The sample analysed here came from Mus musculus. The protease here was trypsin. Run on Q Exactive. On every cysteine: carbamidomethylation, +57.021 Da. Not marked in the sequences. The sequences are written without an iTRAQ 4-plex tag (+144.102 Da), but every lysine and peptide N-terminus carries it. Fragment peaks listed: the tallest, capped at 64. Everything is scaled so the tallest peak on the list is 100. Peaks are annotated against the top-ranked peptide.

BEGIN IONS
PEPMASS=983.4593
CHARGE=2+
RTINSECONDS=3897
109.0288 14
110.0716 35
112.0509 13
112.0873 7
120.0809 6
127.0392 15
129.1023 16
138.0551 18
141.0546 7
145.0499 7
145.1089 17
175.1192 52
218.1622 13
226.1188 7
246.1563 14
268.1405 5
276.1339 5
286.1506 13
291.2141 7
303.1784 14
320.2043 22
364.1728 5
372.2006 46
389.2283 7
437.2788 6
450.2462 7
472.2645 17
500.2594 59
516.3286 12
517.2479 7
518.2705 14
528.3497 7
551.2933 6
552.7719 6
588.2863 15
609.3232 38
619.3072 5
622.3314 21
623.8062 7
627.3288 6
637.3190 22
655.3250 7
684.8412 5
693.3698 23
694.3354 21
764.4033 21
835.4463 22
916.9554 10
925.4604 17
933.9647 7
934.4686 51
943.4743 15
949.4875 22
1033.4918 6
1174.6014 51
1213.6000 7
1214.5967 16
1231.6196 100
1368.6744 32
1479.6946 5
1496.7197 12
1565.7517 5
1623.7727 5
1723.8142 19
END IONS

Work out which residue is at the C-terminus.
Arginine [R].

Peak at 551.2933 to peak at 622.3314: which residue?
Difference 71.0381, in line with alanine (A) (residue mass 71.0371).

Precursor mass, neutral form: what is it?
Using (m/z − 1.00728) × 2, the mass is 1964.904 Da.

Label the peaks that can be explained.
175.12 y1 +R, 450.25 y3 +FQ, 551.29 y4 +T, 622.33 y5 +A, 693.37 y6 +A, 764.40 y7 +A, 835.45 y8 +A, 949.49 y9 +N, 1174.60 y11 +PQ, 1231.62 y12 +G, 1368.67 y13 +H, 684.84 y13++, 1496.72 y14 +Q, 246.16 b1 +T, 303.18 b2 +G, 286.15 y2-NH3, 1213.60 y12-H2O, 1214.60 y12-NH3, 1479.69 y14-NH3, 372.20 b3-H3PO4, 500.26 b4-H3PO4, 637.32 b5-H3PO4, 694.34 b6-H3PO4, 1033.49 b9-H3PO4, 517.25 b9-H3PO4++, 552.77 b10-H3PO4++, 588.29 b11-H3PO4++, 623.81 b12-H3PO4++, 1565.75 b15-H3PO4, 218.16 a1, 934.47 precursor-H3PO4++, 226.12 PQ internal, 276.13 FQ internal, 110.07 imm H, 112.09 imm R-NH3, 120.08 imm F, 145.11 tag ion

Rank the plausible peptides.
TGS(ph)QHGPQNAAAATFQR [0.98]

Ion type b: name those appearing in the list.
b1 and b2.

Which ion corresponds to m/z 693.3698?
The m/z 693.3698 peak is y6, meaning the last 6 residues (AATFQR), charge 1+.

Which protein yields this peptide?
Catenin delta-2 (Ctnnd2, O35927), residues 469 to 485.

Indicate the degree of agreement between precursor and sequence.
Taking 983.4561 as the calculated m/z, the error equals +3.3 ppm.